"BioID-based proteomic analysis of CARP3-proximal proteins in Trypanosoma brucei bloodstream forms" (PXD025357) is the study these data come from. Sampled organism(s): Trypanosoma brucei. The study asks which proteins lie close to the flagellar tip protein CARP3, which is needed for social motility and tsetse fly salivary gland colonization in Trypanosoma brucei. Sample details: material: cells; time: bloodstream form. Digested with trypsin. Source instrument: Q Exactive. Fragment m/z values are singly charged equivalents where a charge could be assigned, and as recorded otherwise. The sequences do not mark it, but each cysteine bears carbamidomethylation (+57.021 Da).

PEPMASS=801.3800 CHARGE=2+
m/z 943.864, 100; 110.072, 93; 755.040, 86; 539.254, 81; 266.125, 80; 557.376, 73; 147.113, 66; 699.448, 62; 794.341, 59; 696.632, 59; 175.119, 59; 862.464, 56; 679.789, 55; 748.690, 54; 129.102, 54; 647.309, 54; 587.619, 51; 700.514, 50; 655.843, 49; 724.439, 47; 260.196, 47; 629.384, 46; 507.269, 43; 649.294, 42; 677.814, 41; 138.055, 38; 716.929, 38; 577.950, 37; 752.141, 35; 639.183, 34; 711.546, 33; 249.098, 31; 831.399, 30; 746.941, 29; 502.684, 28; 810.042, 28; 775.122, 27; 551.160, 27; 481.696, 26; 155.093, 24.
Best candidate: HQQLCCGTNSGVLK
Confidence: 0.90
Modified residues: only the fixed ones | Monoisotopic mass: 1600.7450 Da | Precursor error: +0.3 ppm | Matched intensity: 27% | Cleavages seen: 4 of 13 | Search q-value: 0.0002 | Protein: Intraflagellar transport protein 122 homolog (Tb10.70.1660, Q38B65) | Residues whose order the peaks leave open: H1-Q2, Q3-L4, C5-V12
Peak assignments: Imm-H = 110.07; y(10)-H2O++ = 539.25; b(2) = 266.13; y(1) = 147.11; y(1)-H2O = 129.10; y(2) = 260.20; b(4) = 507.27; b(5)-H2O = 649.29; b(2)-NH3 = 249.10